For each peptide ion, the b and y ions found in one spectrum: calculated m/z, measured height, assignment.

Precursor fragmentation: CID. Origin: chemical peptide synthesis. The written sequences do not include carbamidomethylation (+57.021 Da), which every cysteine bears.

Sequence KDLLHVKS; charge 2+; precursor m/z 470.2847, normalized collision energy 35
    234.145 (12) [y2]
    235.640 (2) [y4(2+)]
    244.129 (19) [b2]
    304.182 (1) [b5(2+)]
    333.213 (9) [y3]
    353.716 (5) [b6(2+)]
    357.213 (13) [b3]
    406.237 (5) [y7(2+)]
    417.763 (100) [b7(2+)]
    583.356 (6) [y5]
    607.356 (20) [b5]
    696.440 (12) [y6]
    706.425 (37) [b6]
    811.467 (24) [y7]

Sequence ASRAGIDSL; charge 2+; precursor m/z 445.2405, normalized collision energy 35
    132.102 (12) [y1]
    159.076 (4) [b2]
    219.134 (54) [y2]
    278.664 (1) [b6(2+)]
    315.178 (25) [b3]
    334.161 (27) [y3]
    336.177 (8) [b7(2+)]
    366.206 (9) [y7(2+)]
    379.693 (78) [b8(2+)]
    386.215 (14) [b4]
    409.722 (7) [y8(2+)]
    504.266 (5) [y5]
    556.320 (97) [b6]
    575.304 (16) [y6]
    671.347 (100) [b7]
    731.405 (9) [y7]
    758.379 (76) [b8]
    818.437 (2) [y8]

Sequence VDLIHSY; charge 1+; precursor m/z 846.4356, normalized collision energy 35
    269.113 (1) [y2]
    328.187 (3) [b3]
    406.172 (60) [y3]
    441.271 (3) [b4]
    519.256 (8) [y4]
    578.330 (83) [b5]
    632.340 (37) [y5]
    665.362 (100) [b6]
    747.367 (2) [y6]

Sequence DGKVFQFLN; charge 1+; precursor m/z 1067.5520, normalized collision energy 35
    400.219 (4) [b4]
    521.272 (3) [y4]
    547.287 (11) [b5]
    668.340 (7) [y5]
    675.346 (17) [b6]
    767.409 (2) [y6]
    822.414 (41) [b7]
    895.504 (4) [y7]
    935.499 (100) [b8]
    952.525 (22) [y8]

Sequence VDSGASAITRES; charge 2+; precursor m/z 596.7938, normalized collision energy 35
    215.103 (6) [b2]
    235.092 (7) [y2]
    302.135 (4) [b3]
    359.156 (2) [b4]
    382.201 (1) [y7(2+)]
    391.194 (29) [y3]
    430.193 (20) [b5]
    446.230 (1) [y9(2+)]
    479.751 (21) [b10(2+)]
    489.746 (17) [y10(2+)]
    492.241 (76) [y4]
    517.225 (9) [b6]
    544.273 (100) [b11(2+)]
    547.260 (5) [y11(2+)]
    588.262 (41) [b7]
    605.325 (66) [y5]
    676.362 (41) [y6]
    701.346 (29) [b8]
    763.394 (75) [y7]
    802.394 (10) [b9]
    834.432 (10) [y8]
    891.453 (14) [y9]
    958.495 (38) [b10]
    978.485 (24) [y10]
    1087.538 (2) [b11]
    1093.512 (3) [y11]

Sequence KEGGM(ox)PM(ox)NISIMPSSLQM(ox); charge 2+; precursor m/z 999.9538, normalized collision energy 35
    294.112 (3) [y2]
    372.188 (1) [b4]
    407.196 (2) [y3]
    494.228 (6) [y4]
    495.723 (3) [b9(2+)]
    519.223 (6) [b5]
    581.260 (2) [y5]
    661.301 (6) [b12(2+)]
    678.313 (100) [y6]
    753.344 (2) [b14(2+)]
    763.311 (12) [b7]
    809.353 (73) [y7]
    853.402 (5) [b16(2+)]
    877.354 (5) [b8]
    917.431 (33) [b17(2+)]
    922.437 (5) [y8]
    990.438 (27) [b9]
    1009.469 (7) [y9]
    1077.470 (6) [b10]
    1122.553 (13) [y10]
    1190.554 (58) [b11]
    1236.596 (2) [y11]
    1321.595 (92) [b12]
    1418.648 (2) [b13]
    1480.684 (9) [y13]
    1505.680 (4) [b14]
    1592.712 (4) [b15]
    1705.796 (10) [b16]

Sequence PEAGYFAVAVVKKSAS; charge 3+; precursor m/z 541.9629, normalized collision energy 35
    227.103 (9) [b2]
    298.140 (4) [b3]
    310.192 (1) [y6(2+)]
    359.727 (4) [y7(2+)]
    392.214 (4) [y4]
    395.245 (8) [y8(2+)]
    444.779 (5) [y9(2+)]
    480.298 (4) [y10(2+)]
    518.225 (4) [b5]
    520.309 (8) [y5]
    553.832 (4) [y11(2+)]
    619.377 (12) [y6]
    635.364 (4) [y12(2+)]
    663.874 (16) [y13(2+)]
    665.293 (9) [b6]
    680.885 (3) [b13(2+)]
    699.393 (100) [y14(2+)]
    718.446 (11) [y7]
    724.401 (1) [b14(2+)]
    736.330 (15) [b7]
    759.919 (5) [b15(2+)]
    763.914 (29) [y15(2+)]
    789.483 (11) [y8]
    835.398 (4) [b8]
    888.551 (3) [y9]
    906.436 (4) [b9]

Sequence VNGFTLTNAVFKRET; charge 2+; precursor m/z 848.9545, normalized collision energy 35
    271.140 (3) [b3]
    405.209 (23) [y3]
    418.208 (2) [b4]
    482.764 (3) [y8(2+)]
    519.256 (3) [b5]
    533.304 (26) [y4]
    589.830 (7) [y10(2+)]
    632.340 (6) [b6]
    640.354 (23) [y11(2+)]
    646.854 (3) [b12(2+)]
    680.373 (80) [y5]
    713.888 (18) [y12(2+)]
    724.904 (22) [b13(2+)]
    733.388 (16) [b7]
    742.399 (78) [y13(2+)]
    779.441 (36) [y6]
    789.425 (100) [b14(2+)]
    799.420 (43) [y14(2+)]
    918.468 (8) [b9]
    964.521 (47) [y8]
    1017.536 (8) [b10]
    1065.569 (81) [y9]
    1164.605 (4) [b11]
    1178.653 (43) [y10]
    1279.700 (38) [y11]
    1292.700 (3) [b12]
    1426.769 (3) [y12]
    1448.801 (1) [b13]
    1483.790 (7) [y13]

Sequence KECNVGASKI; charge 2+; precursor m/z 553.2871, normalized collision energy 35
    258.145 (6) [b2]
    260.197 (17) [y2]
    347.229 (21) [y3]
    418.266 (12) [y4]
    423.692 (4) [b8(2+)]
    424.718 (2) [y8(2+)]
    475.287 (42) [y5]
    487.740 (19) [b9(2+)]
    489.240 (4) [y9(2+)]
    532.218 (8) [b4]
    574.356 (10) [y6]
    631.287 (40) [b5]
    688.399 (21) [y7]
    759.345 (81) [b7]
    846.377 (100) [b8]
    848.429 (35) [y8]
    974.472 (23) [b9]
    977.472 (56) [y9]

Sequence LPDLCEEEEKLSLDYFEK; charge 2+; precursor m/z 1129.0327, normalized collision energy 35
    326.171 (3) [b3]
    423.224 (18) [y3]
    439.255 (7) [b4]
    571.808 (6) [y9(2+)]
    586.287 (86) [y4]
    599.286 (8) [b5]
    622.279 (2) [b10(2+)]
    678.821 (3) [b11(2+)]
    701.314 (37) [y5]
    722.337 (4) [b12(2+)]
    728.328 (12) [b6]
    765.372 (2) [y12(2+)]
    778.879 (3) [b13(2+)]
    814.398 (32) [y6]
    829.893 (10) [y13(2+)]
    836.393 (6) [b14(2+)]
    857.371 (14) [b7]
    901.430 (92) [y7]
    909.909 (13) [y14(2+)]
    917.924 (8) [b15(2+)]
    966.451 (93) [y15(2+)]
    986.414 (23) [b8]
    991.459 (12) [b16(2+)]
    1014.514 (91) [y8]
    1023.964 (100) [y16(2+)]
    1055.980 (13) [b17(2+)]
    1072.491 (33) [y17(2+)]
    1115.456 (38) [b9]
    1142.609 (30) [y9]
    1243.551 (32) [b10]
    1271.652 (34) [y10]
    1356.635 (43) [b11]
    1400.694 (24) [y11]
    1443.667 (22) [b12]
    1529.737 (18) [y12]
    1556.751 (23) [b13]
    1658.780 (14) [y13]
    1671.778 (70) [b14]
    1818.810 (12) [y14]
    1834.842 (16) [b15]
    1931.894 (2) [y15]
    1981.910 (9) [b16]

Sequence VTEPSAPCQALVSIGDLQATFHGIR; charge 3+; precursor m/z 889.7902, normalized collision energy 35
    585.288 (5) [b6]
    707.875 (3) [y13(2+)]
    849.470 (2) [y16(2+)]
    993.515 (3) [y18(2+)]
    1042.579 (100) [y9]
    1077.560 (11) [y20(2+)]
    1121.076 (6) [y21(2+)]
    1169.602 (73) [y22(2+)]
    1234.124 (8) [y23(2+)]

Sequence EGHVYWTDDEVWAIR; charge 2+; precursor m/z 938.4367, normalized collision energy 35
    324.130 (20) [b3]
    423.199 (20) [b4]
    545.319 (10) [y4]
    586.262 (30) [b5]
    644.388 (10) [y5]
    772.341 (30) [b6]
    773.430 (30) [y6]
    845.405 (50) [y13(2+)]
    873.389 (10) [b7]
    888.457 (20) [y7]
    1003.484 (20) [y8]
    1104.532 (60) [y9]
    1290.611 (70) [y10]
    1331.554 (10) [b11]
    1453.675 (100) [y11]
    1552.743 (10) [y12]

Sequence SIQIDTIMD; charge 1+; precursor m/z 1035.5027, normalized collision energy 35
    329.182 (1) [b3]
    442.266 (3) [b4]
    557.293 (7) [b5]
    594.244 (1) [y5]
    658.341 (19) [b6]
    707.328 (8) [y6]
    771.425 (100) [b7]
    835.387 (7) [y7]
    902.465 (49) [b8]

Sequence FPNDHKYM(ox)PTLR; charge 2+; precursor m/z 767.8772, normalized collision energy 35
    474.198 (86) [b4]
    486.303 (43) [y4]
    531.282 (57) [y8(2+)]
    588.795 (29) [y9(2+)]
    611.257 (36) [b5]
    633.339 (21) [y5]
    645.817 (50) [y10(2+)]
    694.343 (29) [y11(2+)]
    739.352 (50) [b6]
    796.402 (64) [y6]
    902.416 (7) [b7]
    924.497 (36) [y7]
    1049.451 (21) [b8]
    1061.556 (100) [y8]
    1176.583 (21) [y9]
    1290.626 (7) [y10]